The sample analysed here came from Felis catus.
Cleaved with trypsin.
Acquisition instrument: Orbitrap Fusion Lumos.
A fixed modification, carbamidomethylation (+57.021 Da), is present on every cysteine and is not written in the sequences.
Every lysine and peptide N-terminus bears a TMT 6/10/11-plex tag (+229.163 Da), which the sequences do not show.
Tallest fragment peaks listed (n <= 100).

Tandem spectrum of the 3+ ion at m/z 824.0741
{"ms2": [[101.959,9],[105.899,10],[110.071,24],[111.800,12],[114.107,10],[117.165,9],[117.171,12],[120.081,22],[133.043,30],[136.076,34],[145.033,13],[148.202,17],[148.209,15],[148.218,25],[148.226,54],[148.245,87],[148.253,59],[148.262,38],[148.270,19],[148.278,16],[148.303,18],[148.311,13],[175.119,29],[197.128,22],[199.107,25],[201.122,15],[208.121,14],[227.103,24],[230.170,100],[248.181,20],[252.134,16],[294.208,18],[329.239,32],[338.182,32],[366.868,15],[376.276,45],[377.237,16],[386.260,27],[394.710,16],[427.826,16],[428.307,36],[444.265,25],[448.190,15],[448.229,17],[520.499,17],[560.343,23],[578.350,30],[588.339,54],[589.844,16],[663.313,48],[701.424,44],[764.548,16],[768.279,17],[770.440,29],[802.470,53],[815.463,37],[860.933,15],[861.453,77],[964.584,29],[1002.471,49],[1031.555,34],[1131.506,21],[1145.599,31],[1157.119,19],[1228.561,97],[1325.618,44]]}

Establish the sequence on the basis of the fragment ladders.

At charge 3+, a precursor m/z of 824.0741 gives a neutral mass of 2469.200 Da.

y ions: C-terminus first, starting mass water plus a proton (19.018):
y1 175.119: +156.101 = R
y2 338.182: +163.063 = Y
y(n) 1002.471: +664.289 = an unassigned stretch
y(n) 1131.506: +129.035 = E
y(n) 1228.561: +97.055 = P
y(n) 1325.618: +97.057 = P
From the last y ion to the whole peptide (MH+): 1144.59 = an unassigned stretch

From a start of one proton (1.007), the b ions read from the N-terminal end:
b1 329.239: +328.232 = V with the terminal +229.16
b2 428.307: +99.068 = V
b3 588.339: +160.032 = C(+57.02)
b4 701.424: +113.085 = L/I
b5 861.453: +160.029 = C(+57.02)
b7 1031.555: +170.102 = a gap that may be A + V, or G + L/I (this step gives no order)
b8 1145.599: +114.044 = N

From these steps alone: VVCLC[170.102 Da]NPPE[664.289 Da]YR. L = Leu or Ile.

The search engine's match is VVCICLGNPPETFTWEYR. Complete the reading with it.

LG weighs 170.106, for the gap of 170.102.
TFTWE weighs 664.286, for the gap of 664.289.
Its calculated mass is 2469.202 Da, and the precursor gives 2469.200.

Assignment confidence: firm
Fragment assignments: {"120.081": "Imm-F", "133.043": "Imm-C(cam)", "136.076": "Imm-Y", "175.119": "y_1", "230.170": "cleaved tag", "329.239": "b_1", "338.182": "y_2", "428.307": "b_2", "560.343": "a_3", "588.339": "b_3", "663.313": "y_10^2", "701.424": "b_4", "861.453": "b_5", "1002.471": "y_7", "1031.555": "b_7", "1131.506": "y_8", "1145.599": "b_8", "1228.561": "y_9", "1325.618": "y_10"}